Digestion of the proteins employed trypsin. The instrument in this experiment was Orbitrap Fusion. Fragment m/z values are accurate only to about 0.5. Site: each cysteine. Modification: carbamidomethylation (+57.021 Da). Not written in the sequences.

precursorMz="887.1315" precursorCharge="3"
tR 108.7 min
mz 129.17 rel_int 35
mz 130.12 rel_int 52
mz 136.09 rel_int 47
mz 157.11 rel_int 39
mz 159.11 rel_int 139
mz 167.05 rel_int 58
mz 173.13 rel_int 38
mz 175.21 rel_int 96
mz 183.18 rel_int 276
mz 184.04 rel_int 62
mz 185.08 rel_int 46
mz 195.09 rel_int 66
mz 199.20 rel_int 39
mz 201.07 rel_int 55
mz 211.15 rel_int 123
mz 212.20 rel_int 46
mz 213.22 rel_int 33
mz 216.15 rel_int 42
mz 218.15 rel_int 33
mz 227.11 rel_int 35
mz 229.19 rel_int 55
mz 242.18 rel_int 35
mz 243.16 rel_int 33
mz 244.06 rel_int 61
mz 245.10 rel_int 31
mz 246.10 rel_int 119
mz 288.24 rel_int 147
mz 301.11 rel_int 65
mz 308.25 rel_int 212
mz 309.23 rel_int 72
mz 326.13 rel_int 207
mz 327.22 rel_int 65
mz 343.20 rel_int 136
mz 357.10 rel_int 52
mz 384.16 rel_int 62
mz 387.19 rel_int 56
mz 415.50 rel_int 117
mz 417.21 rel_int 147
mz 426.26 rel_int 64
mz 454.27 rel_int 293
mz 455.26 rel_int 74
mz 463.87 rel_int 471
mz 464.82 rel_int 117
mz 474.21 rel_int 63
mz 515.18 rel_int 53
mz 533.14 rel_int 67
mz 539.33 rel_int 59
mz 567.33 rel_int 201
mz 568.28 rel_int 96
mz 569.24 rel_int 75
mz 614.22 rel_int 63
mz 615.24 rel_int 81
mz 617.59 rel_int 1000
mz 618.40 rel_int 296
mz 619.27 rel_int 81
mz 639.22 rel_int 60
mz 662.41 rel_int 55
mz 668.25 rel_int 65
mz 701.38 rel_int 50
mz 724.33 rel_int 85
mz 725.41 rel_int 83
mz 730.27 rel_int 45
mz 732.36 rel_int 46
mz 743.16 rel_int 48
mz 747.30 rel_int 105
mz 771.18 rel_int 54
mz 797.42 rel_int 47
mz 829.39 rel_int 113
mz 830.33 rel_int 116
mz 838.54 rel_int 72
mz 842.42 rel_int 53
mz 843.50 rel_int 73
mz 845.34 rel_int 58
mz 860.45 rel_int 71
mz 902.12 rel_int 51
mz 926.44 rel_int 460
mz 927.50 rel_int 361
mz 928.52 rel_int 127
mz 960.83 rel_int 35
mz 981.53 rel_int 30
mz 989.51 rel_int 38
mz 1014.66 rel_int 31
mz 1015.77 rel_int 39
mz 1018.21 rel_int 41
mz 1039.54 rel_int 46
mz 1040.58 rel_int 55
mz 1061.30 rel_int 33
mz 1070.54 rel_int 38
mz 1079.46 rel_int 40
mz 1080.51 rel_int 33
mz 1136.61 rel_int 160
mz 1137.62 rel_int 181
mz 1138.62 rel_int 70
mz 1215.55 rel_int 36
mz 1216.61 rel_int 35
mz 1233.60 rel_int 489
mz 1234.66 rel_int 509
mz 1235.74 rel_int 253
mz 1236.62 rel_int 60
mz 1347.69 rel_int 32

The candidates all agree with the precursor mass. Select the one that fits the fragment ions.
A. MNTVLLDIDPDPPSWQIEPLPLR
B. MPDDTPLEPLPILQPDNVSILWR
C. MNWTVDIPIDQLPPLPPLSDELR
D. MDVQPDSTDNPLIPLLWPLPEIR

MNWTVDIPIDQLPPLPPLSDELR (C).

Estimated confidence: 0.99
Annotated peaks:
- y1, 175.21
- y2, 288.24
- y3, 417.21
- y5, 619.27
- y6, 732.36
- y7, 829.39
- y7^2, 415.50
- y8, 926.44
- y8^2, 463.87
- y9, 1039.54
- y10, 1136.61
- y11, 1233.60
- y11^2, 617.59
- y18^2, 1014.66
- b2, 246.10
- b4, 533.14
- b6, 747.30
- b7, 860.45
- b9, 1070.54
- y1-H2O, 157.11
- b5-H2O, 614.22
- b5-NH3, 615.24
- b6-NH3, 730.27
- a2, 218.15
- imm W, 159.11